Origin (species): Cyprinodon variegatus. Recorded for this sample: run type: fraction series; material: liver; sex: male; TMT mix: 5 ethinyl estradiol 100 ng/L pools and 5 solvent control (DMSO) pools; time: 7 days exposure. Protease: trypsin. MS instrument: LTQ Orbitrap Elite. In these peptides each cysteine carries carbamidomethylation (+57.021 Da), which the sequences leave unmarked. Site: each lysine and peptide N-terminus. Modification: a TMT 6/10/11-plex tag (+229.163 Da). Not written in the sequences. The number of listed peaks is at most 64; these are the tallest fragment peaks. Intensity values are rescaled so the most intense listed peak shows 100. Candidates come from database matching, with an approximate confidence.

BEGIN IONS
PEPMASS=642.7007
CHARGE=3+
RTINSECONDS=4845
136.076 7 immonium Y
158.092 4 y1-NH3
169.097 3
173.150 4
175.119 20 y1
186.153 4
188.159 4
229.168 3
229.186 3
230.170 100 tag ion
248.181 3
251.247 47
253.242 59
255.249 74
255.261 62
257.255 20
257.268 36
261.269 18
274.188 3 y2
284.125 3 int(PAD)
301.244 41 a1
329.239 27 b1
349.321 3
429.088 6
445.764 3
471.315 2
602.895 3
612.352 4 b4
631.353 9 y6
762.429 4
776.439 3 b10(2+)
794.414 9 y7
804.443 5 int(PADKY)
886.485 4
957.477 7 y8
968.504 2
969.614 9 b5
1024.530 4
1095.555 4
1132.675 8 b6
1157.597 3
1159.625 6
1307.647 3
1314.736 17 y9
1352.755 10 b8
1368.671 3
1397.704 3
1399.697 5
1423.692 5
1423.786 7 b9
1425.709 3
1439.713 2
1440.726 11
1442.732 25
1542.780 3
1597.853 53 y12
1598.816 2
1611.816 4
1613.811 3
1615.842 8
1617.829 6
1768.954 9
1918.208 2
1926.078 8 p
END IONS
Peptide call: VPADKYYGAQTVR (99%)
Modifications: only the fixed ones
Chemical formula: C82[13C]8H142N20[15N]2O24
Monoisotopic mass: 1925.0776 Da
Intensity explained: 42%
Backbone bonds with an ion: 10 of 12
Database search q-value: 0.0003
Protein: Fumarate lyase N-terminal domain-containing protein (A0A3Q2G996)
Position in protein: 51-63
Precursor neutral mass: 1925.080 Da
Order not shown by the fragments: P2-D4